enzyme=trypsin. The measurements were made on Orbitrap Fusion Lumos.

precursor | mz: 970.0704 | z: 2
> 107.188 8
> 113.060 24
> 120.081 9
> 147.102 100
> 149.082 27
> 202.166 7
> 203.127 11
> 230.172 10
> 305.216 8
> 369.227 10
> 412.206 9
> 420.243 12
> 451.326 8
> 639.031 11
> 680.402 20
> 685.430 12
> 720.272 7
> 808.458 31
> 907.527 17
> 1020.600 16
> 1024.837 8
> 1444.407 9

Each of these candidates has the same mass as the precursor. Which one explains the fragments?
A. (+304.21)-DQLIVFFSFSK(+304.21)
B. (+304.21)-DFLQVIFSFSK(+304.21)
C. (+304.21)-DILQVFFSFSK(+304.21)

Option: B; peptide: (+304.21)-DFLQVIFSFSK(+304.21). Tally of matched b and y ions: 4 for A, 7 for B and 4 for C.

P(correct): 99%
Assignments: 451.326 = y1, 685.430 = y3, 420.243 = b1, 680.402 = b3, 808.458 = b4, 907.527 = b5, 1020.600 = b6, 120.081 = imm F, 305.216 = tag ion